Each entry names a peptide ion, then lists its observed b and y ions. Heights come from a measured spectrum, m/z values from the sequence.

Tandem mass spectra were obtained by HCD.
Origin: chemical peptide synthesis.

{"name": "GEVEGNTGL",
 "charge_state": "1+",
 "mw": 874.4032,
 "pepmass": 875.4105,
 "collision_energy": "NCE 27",
 "mz": [132.1019, 187.0713, 189.1234, 286.1397, 290.1711, 404.2140, 415.1823, 461.2354, 472.2038, 586.2467, 590.2780, 687.2944, 689.3464, 744.3159],
 "intensity": [0.010, 0.140, 0.010, 0.380, 0.240, 0.230, 0.280, 0.370, 0.150, 0.400, 0.530, 1.000, 0.350, 0.200],
 "label": ["y1", "b2", "y2", "b3", "y3", "y4", "b4", "y5", "b5", "b6", "y6", "b7", "y7", "b8"]}

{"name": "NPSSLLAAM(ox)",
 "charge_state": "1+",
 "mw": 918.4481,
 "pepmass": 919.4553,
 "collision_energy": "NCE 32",
 "mz": [166.0532, 212.1030, 237.0903, 299.1350, 308.1275, 386.1670, 421.2115, 499.2511, 612.3351, 683.3723, 805.4124],
 "intensity": [1.000, 0.590, 0.750, 0.230, 0.380, 0.240, 0.330, 0.400, 0.560, 0.360, 0.670],
 "label": ["y1", "b2", "y2", "b3", "y3", "b4", "y4", "b5", "b6", "b7", "y8"]}

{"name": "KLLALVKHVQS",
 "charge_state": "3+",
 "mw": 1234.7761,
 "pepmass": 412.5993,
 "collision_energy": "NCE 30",
 "mz": [106.0499, 234.1084, 242.1863, 299.6690, 333.1768, 349.2032, 355.2704, 405.7452, 426.3075, 441.2638, 452.3105, 470.2358, 497.8058, 501.8448, 539.3915, 554.3478, 565.8740, 598.3307, 638.4600, 697.3992, 766.5549, 810.4832, 881.5203],
 "intensity": [0.683, 0.383, 0.167, 0.083, 0.100, 0.117, 0.167, 0.200, 0.817, 0.317, 0.650, 0.283, 0.517, 1.000, 0.800, 0.716, 0.183, 0.683, 0.217, 0.417, 0.150, 0.167, 0.300],
 "label": ["y1", "y2", "b2", "y5++", "y3", "y6++", "b3", "y7++", "b4", "y8++", "b8++", "y4", "y9++", "b9++", "b5", "y10++", "b10++", "y5", "b6", "y6", "b7", "y7", "y8"]}

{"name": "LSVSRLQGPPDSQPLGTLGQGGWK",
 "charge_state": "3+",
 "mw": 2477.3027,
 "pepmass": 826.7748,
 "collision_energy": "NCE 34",
 "mz": [147.1128, 201.1234, 272.1661, 333.1921, 387.2238, 390.2136, 421.2481, 447.2350, 469.7745, 543.3250, 557.3062, 575.2936, 575.8144, 619.3304, 632.3151, 656.4090, 683.3597, 745.3992, 784.4676, 819.4177, 841.4890, 846.4468, 903.4683, 938.5418, 952.5154, 968.4998, 1016.5524, 1113.6051, 1150.6215, 1166.6058, 1237.6536, 1328.6957, 1365.7122, 1443.7227, 1540.7754],
 "intensity": [0.120, 0.210, 0.030, 0.130, 0.020, 0.120, 0.030, 0.390, 0.070, 0.320, 0.230, 0.130, 0.030, 0.040, 0.740, 0.170, 0.030, 0.330, 0.760, 0.080, 0.720, 0.220, 0.990, 0.080, 0.020, 0.030, 0.310, 1.000, 0.390, 0.050, 0.180, 0.030, 0.310, 0.020, 0.030],
 "label": ["y1", "b2", "b5++", "y2", "b4", "y3", "b8++", "y4", "b9++", "b5", "y11++", "y5", "b11++", "b12++", "y6", "b6", "b13++", "y7", "b7", "y16++", "b8", "y8", "y9", "b9", "b19++", "y19++", "y10", "y11", "b11", "b23++", "b12", "y13", "b13", "y14", "y15"]}

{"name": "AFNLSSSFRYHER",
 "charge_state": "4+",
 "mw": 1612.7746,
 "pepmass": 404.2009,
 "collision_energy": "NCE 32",
 "mz": [175.1190, 219.1128, 221.1139, 304.1616, 332.1666, 333.1557, 361.1773, 380.6961, 441.2205, 454.2303, 497.7463, 541.2623, 584.7783, 604.2838, 641.3204, 698.3419],
 "intensity": [0.270, 0.100, 0.010, 0.040, 0.020, 0.050, 0.010, 0.020, 0.060, 0.100, 0.220, 0.590, 1.000, 0.090, 0.200, 0.090],
 "label": ["y1", "b2", "y3++", "y2", "y7+++", "b3", "y8+++", "y5++", "y3", "y6++", "y7++", "y8++", "y9++", "y4", "y10++", "y11++"]}

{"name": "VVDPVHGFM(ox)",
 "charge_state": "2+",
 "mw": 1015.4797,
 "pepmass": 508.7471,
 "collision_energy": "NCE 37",
 "mz": [166.0532, 199.1441, 313.1216, 314.1711, 352.1653, 370.1431, 411.2238, 507.2020, 510.2922, 606.2704, 703.3232, 818.3502, 917.4186],
 "intensity": [0.320, 0.460, 0.080, 0.140, 0.100, 0.080, 0.020, 1.000, 0.160, 0.120, 0.710, 0.440, 0.090],
 "label": ["y1", "b2", "y2", "b3", "y6++", "y3", "b4", "y4", "b5", "y5", "y6", "y7", "y8"]}

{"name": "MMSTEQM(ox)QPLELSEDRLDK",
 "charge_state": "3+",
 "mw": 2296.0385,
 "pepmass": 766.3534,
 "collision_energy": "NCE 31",
 "mz": [147.1128, 262.1397, 263.0883, 350.1203, 488.2589, 531.3250, 646.3519, 657.8486, 721.8779, 775.3945, 795.3956, 859.4249, 862.4265, 923.9462, 974.4700, 975.5106, 1017.9860, 1083.5063, 1104.5531, 1217.6372, 1314.6899, 1442.7485],
 "intensity": [0.329, 0.073, 0.476, 0.159, 0.122, 0.256, 0.122, 0.585, 0.195, 0.159, 0.268, 0.219, 0.598, 0.232, 0.232, 0.524, 0.915, 0.268, 0.439, 0.146, 1.000, 0.134],
 "label": ["y1", "y2", "b2", "b3", "y8++", "y4", "y5", "y11++", "y12++", "y6", "y13++", "y14++", "y7", "y15++", "y16++", "y8", "y17++", "y18++", "y9", "y10", "y11", "y12"]}

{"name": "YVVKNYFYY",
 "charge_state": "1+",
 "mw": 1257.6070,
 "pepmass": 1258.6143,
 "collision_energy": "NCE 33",
 "mz": [263.1390, 345.1445, 362.2074, 490.3024, 492.2129, 604.3453, 767.4086, 897.4141, 914.4771, 996.4825, 1077.5404],
 "intensity": [1.000, 0.060, 0.230, 0.110, 0.030, 0.650, 0.370, 0.310, 0.170, 0.090, 0.070],
 "label": ["b2", "y2", "b3", "b4", "y3", "b5", "b6", "y6", "b7", "y7", "b8"]}

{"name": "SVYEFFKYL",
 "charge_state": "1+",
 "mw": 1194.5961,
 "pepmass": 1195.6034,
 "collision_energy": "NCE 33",
 "mz": [187.1077, 295.1652, 350.1711, 423.2602, 479.2137, 570.3286, 626.2820, 717.3970, 773.3505, 901.4454, 1009.5029, 1064.5088],
 "intensity": [0.320, 0.080, 0.720, 0.390, 1.000, 0.090, 0.260, 0.040, 0.060, 0.030, 0.040, 0.320],
 "label": ["b2", "y2", "b3", "y3", "b4", "y4", "b5", "y5", "b6", "b7", "y7", "b8"]}

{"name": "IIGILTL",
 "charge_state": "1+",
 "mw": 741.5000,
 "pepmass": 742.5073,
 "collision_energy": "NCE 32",
 "mz": [227.1754, 233.1496, 284.1969, 346.2336, 397.2809, 510.3650, 611.4127],
 "intensity": [0.250, 0.110, 1.000, 0.040, 0.400, 0.030, 0.030],
 "label": ["b2", "y2", "b3", "y3", "b4", "b5", "b6"]}

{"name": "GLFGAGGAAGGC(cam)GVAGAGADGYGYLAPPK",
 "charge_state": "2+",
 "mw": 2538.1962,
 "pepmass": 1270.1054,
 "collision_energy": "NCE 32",
 "mz": [147.1128, 244.1656, 318.1812, 341.2183, 375.2027, 412.2554, 446.2398, 503.2613, 525.3395, 560.2827, 631.3198, 688.4028, 702.3569, 745.4243, 759.3784, 908.4876, 965.5091, 976.4305, 1033.4520, 1047.4891, 1080.5360, 1111.5184, 1132.5204, 1151.5731, 1185.0526, 1203.5575, 1208.5946, 1279.6317, 1331.6161, 1336.6532, 1407.6903, 1506.7587, 1563.7802, 1723.8108, 1780.8323, 1837.8538, 1908.8909],
 "intensity": [0.040, 0.190, 0.010, 1.000, 0.020, 0.160, 0.030, 0.010, 0.040, 0.020, 0.040, 0.020, 0.040, 0.070, 0.020, 0.020, 0.120, 0.020, 0.020, 0.010, 0.050, 0.020, 0.040, 0.020, 0.010, 0.030, 0.120, 0.050, 0.020, 0.150, 0.160, 0.020, 0.040, 0.020, 0.020, 0.050, 0.030],
 "label": ["y1", "y2", "b3", "y3", "b4", "y4", "b5", "b6", "y5", "b7", "b8", "y6", "b9", "y7", "b10", "y8", "y9", "b12", "b13", "y24++", "y10", "y26++", "b14", "y11", "y27++", "b15", "y12", "y13", "b17", "y14", "y15", "y16", "y17", "y18", "y19", "y20", "y21"]}

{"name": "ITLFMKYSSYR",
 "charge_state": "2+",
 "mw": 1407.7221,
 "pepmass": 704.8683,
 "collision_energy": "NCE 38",
 "mz": [175.1190, 215.1390, 328.2231, 338.1823, 402.2060, 425.2143, 467.7262, 512.2463, 541.2604, 648.3263, 675.3097, 803.4046, 934.4451, 1081.5135, 1194.5975, 1295.6453],
 "intensity": [0.570, 0.610, 0.040, 0.050, 0.090, 0.110, 0.030, 0.360, 0.130, 0.110, 0.860, 0.900, 1.000, 0.830, 0.290, 0.110],
 "label": ["y1", "b2", "b3", "y2", "y6++", "y3", "y7++", "y4", "y8++", "y10++", "y5", "y6", "y7", "y8", "y9", "y10"]}